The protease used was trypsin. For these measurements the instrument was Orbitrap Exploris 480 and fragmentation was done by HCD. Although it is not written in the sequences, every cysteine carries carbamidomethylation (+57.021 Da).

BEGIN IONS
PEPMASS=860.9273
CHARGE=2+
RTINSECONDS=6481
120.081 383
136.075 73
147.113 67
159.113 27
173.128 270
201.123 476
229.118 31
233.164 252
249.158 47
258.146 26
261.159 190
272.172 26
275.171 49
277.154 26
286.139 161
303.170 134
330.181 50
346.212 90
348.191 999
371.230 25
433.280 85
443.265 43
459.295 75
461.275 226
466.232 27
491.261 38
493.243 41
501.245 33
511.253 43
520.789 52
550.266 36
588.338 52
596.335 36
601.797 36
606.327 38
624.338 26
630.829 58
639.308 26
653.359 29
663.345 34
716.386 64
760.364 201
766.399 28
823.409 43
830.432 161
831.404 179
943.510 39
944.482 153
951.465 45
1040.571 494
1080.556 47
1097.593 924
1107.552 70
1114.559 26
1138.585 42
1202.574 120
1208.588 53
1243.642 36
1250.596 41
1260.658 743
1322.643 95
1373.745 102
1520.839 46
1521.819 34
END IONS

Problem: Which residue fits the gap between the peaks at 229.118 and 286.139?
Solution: The interval measures 57.021 and matches glycine (G), residue mass 57.021.

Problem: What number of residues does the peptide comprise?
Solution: It has 16 residues.

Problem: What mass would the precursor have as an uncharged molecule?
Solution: Evaluating 2 × (m/z − 1.00728) gives 1719.840 Da.

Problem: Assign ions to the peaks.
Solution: 136.075 -> imm. Y; 147.113 -> y1; 201.123 -> a2; 229.118 -> b2; 258.146 -> a3; 286.139 -> b3; 760.364 -> y7; 831.404 -> y8; 944.482 -> y9; 1107.552 -> y10; 1208.588 -> y11; 1322.643 -> y12

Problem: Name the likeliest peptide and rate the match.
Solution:
* DLGINTYLAPADCVAK (99%)
Apparently also in the isolation window: SIFIYGPINQELAQK/2 at m/z 860.97, with 275.171 -> y2; 348.191 -> b3; 459.295 -> y4; 461.275 -> b4; 588.338 -> y5; 624.338 -> b5; 830.432 -> y7; 1040.571 -> y9; 1097.593 -> y10; 1260.658 -> y11; 1373.745 -> y12